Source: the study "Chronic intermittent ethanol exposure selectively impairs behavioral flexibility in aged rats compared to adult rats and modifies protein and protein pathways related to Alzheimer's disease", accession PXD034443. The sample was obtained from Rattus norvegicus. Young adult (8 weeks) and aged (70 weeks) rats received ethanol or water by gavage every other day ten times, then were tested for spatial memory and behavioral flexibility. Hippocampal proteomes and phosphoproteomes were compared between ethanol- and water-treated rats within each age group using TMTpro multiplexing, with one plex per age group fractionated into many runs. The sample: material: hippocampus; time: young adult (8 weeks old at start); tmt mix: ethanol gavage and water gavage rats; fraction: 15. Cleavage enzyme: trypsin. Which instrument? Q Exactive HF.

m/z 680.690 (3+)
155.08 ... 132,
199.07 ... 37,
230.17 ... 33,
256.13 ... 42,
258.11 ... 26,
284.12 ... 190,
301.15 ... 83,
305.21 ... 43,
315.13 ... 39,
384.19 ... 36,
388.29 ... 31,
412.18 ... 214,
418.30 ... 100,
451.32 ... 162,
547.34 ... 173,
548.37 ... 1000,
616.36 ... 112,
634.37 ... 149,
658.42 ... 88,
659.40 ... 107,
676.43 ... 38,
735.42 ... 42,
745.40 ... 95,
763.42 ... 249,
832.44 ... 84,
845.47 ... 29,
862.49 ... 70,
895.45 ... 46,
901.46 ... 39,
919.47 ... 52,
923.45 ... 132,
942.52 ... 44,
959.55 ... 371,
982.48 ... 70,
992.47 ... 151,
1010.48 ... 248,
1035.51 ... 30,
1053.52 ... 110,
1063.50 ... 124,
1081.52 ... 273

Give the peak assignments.
451.32 (y1 +K(+304.21)), 548.37 (y2 +P), 676.43 (y3 +Q), 862.49 (y5 +GE), 959.55 (y6 +P), 418.30 (b1 +(+304.21)-L), 547.34 (b2 +E), 634.37 (b3 +S), 763.42 (b4 +E), 923.45 (b5 +C(+57.02)), 1010.48 (b6 +S), 1081.52 (b7 +A), 658.42 (y3-H2O), 659.40 (y3-NH3), 845.47 (y5-NH3), 942.52 (y6-NH3), 616.36 (b3-H2O), 745.40 (b4-H2O), 992.47 (b6-H2O), 1063.50 (b7-H2O), 735.42 (a4), 895.45 (a5), 982.48 (a6), 1053.52 (a7), 155.08 (internal PG), 256.13 (internal SAP), 258.11 (internal EQ), 284.12 (internal PGE), 315.13 (internal GEQ), 412.18 (internal PGEQ), 305.21 (whole tag)

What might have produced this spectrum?
#1 (+304.21)-LESEC(+57.02)SAPGEQPK(+304.21) | very strong, 99%

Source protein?
Sodium-driven chloride bicarbonate exchanger (Slc4a10, Q80ZA5), residues 889 to 901 (other genes whose proteins hold it: 1).

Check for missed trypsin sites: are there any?
None were missed.